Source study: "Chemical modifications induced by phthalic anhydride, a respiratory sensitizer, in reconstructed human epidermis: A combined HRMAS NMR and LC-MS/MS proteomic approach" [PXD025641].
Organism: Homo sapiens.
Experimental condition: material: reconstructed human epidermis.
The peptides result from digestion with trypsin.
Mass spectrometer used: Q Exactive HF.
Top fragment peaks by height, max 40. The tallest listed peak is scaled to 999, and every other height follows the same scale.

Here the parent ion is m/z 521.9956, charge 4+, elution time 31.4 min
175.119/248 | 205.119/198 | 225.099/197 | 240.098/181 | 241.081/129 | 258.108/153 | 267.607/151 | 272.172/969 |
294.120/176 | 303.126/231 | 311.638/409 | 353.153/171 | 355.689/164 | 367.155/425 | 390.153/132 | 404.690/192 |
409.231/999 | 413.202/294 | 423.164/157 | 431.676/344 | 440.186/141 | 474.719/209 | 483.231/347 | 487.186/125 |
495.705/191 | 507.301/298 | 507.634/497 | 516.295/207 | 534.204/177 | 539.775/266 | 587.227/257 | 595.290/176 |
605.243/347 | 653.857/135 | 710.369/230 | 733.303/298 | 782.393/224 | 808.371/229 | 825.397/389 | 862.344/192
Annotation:
487.186 → b5-NH3
605.243 → b6
733.303 → b7
782.393 → y13-H2O^2
862.344 → b8
Match: SNSNTTQETLEIM(+15.99)KESEK
Conf.: 0.40
Neutral mass: 2083.953 Da